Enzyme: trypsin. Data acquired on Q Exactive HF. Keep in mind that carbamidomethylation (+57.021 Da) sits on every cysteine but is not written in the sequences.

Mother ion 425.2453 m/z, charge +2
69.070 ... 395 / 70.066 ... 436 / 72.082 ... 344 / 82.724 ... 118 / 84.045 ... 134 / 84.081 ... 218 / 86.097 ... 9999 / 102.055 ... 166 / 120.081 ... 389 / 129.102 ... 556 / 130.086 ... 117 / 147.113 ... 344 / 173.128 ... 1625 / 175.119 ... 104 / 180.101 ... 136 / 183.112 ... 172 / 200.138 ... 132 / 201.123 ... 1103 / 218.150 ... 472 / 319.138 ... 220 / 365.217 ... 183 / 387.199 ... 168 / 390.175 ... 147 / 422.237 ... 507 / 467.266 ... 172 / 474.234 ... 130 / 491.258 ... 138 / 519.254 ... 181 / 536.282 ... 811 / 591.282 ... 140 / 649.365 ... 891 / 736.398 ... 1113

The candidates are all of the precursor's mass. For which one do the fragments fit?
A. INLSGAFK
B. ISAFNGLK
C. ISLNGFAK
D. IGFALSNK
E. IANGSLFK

C - ISLNGFAK.

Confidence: 0.99
Annotation: [(86.097, "immonium L/I"), (173.128, "a2"), (736.398, "y7"), (201.123, "b2"), (649.365, "y6"), (536.282, "y5"), (129.102, "y1-H2O"), (422.237, "y4"), (218.150, "y2"), (120.081, "immonium F"), (147.113, "y1"), (319.138, "int. NGF"), (84.081, "immonium K-NH3"), (365.217, "y3"), (519.254, "y5-NH3"), (183.112, "b2-H2O"), (390.175, "int. NGFA"), (200.138, "y2-H2O"), (130.086, "y1-NH3")]